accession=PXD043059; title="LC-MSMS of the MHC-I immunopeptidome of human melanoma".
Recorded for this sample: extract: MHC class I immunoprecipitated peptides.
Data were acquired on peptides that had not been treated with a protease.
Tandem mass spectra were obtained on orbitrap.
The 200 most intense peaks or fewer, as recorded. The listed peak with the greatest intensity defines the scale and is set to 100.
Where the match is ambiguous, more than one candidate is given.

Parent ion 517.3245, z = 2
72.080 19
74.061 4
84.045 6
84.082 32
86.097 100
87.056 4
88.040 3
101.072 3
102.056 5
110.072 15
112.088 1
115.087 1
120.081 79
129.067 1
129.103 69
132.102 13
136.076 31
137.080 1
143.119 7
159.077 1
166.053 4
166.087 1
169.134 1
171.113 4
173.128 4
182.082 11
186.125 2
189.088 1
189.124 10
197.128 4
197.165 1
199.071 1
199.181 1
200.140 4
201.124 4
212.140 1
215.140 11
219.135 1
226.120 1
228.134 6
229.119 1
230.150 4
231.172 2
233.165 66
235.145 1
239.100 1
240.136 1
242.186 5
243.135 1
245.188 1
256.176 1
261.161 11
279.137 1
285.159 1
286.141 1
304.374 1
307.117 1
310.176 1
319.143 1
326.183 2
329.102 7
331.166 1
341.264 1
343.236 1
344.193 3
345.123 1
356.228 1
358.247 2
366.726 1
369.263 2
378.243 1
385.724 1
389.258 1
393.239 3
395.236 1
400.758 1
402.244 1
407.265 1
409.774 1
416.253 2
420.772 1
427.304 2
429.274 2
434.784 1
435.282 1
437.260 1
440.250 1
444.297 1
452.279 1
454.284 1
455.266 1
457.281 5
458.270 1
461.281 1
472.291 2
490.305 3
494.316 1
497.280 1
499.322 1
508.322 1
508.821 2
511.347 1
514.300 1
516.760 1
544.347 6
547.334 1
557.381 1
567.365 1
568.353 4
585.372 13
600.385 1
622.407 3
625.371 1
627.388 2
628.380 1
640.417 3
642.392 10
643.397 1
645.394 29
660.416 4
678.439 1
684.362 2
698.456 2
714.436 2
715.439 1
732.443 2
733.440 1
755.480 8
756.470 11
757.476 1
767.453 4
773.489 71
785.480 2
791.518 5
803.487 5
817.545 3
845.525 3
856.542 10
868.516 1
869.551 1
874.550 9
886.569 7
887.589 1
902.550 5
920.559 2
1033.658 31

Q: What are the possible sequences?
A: FLKTKNLGL (firm, 99%)

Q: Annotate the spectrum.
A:
  74.061 immonium T
  84.082 immonium K-NH3
  86.097 immonium L/I
  87.056 immonium N
  120.081 immonium F
  132.102 y1
  171.113 y2-H2O
  189.124 y2
  200.140 internal-NL-CO
  212.140 internal-KT-H2O
  228.134 internal-NL
  230.150 internal-KT
  233.165 a2
  242.186 internal-LK
  261.161 b2
  326.183 internal-TKN-H2O
  343.236 internal-LKT
  344.193 internal-TKN
  356.228 internal-KNL
  358.247 internal-KTK
  366.726 b6^2+
  378.243 y7-H2O^2+
  389.258 b3
  416.253 y4
  434.784 y8-H2O^2+
  435.282 y8-NH3^2+
  457.281 internal-TKNL
  472.291 b4-H2O
  490.305 b4
  508.322 precursor-H2O^2+
  544.347 y5
  600.385 b5-H2O
  627.388 y6-H2O
  645.394 y6
  714.436 b6-H2O
  715.439 b6-H2O 13C
  732.443 b6
  733.440 b6 13C
  755.480 y7-H2O
  756.470 y7-NH3
  757.476 y7-NH3 13C
  773.489 y7
  845.525 b7
  869.551 y8-NH3
  874.550 a8
  886.569 y8
  902.550 b8